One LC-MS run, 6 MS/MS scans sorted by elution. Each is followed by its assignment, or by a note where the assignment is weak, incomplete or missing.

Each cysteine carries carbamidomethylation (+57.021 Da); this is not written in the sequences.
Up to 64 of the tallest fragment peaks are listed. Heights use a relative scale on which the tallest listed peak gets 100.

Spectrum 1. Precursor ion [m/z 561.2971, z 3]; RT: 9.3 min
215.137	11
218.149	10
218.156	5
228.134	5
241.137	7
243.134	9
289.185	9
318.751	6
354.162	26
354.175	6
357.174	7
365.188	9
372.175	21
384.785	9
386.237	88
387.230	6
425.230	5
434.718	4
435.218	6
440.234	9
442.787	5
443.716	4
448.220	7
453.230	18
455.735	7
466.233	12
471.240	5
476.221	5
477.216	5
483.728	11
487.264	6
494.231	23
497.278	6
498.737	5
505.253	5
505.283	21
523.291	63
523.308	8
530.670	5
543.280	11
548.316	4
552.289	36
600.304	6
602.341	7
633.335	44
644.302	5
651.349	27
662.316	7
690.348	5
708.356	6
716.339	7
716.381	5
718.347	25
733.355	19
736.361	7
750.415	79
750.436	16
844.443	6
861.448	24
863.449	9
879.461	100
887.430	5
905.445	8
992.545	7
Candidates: no peptide assigned
Observed mass: 1680.869 Da

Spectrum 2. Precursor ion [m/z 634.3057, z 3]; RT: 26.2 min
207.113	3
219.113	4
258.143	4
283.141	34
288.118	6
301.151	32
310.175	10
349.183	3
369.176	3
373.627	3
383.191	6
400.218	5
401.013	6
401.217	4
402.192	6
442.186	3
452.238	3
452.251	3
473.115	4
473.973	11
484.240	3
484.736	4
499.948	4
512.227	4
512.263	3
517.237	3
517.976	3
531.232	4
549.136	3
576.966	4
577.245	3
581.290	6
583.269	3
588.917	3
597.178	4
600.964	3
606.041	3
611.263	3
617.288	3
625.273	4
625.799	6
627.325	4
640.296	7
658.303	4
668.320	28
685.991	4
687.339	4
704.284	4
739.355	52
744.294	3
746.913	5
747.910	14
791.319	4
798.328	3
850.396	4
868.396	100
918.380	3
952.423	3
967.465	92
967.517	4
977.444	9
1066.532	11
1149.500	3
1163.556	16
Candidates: no reliable match
Observed mass: 1899.895 Da

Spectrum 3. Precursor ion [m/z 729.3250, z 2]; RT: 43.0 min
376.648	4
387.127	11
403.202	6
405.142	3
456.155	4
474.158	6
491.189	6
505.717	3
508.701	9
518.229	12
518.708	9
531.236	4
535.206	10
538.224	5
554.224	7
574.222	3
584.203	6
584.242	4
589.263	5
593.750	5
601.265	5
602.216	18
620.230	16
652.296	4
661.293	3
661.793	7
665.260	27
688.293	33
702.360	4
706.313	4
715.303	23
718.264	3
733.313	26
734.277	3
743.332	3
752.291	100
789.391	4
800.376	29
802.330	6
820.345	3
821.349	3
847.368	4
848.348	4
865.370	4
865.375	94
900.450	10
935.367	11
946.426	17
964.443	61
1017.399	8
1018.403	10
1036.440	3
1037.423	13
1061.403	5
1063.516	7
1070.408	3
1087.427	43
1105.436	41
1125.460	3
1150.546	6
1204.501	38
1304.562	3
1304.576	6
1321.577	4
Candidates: no confident match
Observed mass: 1456.635 Da

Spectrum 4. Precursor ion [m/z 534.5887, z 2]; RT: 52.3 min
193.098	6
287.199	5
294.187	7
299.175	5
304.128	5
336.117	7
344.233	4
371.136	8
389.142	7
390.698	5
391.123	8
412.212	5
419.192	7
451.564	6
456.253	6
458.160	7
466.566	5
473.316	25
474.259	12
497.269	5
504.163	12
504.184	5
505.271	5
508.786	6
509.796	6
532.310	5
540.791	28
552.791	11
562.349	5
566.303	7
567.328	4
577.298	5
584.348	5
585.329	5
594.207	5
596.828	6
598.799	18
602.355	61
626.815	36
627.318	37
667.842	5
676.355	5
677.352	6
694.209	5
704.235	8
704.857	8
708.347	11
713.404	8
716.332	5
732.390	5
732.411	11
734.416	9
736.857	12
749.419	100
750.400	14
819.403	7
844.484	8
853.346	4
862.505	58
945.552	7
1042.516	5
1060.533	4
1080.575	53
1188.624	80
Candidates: unidentified
Observed mass: 1067.163 Da

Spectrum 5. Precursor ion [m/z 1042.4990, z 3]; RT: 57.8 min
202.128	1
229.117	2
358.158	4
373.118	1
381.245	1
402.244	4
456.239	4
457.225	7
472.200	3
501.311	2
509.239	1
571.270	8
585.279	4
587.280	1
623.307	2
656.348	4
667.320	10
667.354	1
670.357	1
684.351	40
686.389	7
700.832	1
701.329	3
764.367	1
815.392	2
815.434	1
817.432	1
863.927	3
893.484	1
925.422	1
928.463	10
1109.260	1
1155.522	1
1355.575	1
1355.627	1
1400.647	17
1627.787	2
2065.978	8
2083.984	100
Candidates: {"EVTSHFQVTLNDIQLQMEQHNERNSK": 0.60, "none of these": 0.40}
Observed mass: 3124.475 Da
Annotated peaks: 1400.647: y11, 928.463: b8, 571.270: y9(2+), 701.329: b6, 229.117: b2, 700.832: y11(2+)

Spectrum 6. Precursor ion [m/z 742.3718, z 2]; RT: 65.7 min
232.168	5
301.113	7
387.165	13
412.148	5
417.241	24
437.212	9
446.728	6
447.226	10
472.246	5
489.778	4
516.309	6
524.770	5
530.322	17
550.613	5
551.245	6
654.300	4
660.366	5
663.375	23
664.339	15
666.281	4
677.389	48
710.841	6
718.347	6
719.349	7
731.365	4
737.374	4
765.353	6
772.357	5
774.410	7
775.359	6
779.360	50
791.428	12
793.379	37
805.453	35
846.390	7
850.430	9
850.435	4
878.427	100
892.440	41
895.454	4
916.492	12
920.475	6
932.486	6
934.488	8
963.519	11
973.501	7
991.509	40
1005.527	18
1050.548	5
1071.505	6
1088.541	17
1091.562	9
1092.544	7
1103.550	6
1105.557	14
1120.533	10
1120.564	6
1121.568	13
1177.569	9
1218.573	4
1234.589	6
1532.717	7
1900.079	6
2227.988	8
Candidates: none found
Observed mass: 1482.729 Da

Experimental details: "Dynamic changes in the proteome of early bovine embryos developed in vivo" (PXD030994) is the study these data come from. Sample organism: Bos taurus. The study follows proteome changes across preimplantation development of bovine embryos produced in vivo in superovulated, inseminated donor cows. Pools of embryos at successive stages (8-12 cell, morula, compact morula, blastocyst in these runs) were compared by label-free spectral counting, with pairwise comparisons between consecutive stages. Sample conditions: strain: Holstein (donor dams); material: pooled embryos; setting: developed in vivo; time: blastocyst. Digestion enzyme: trypsin. Acquisition was done on timsTOF Pro.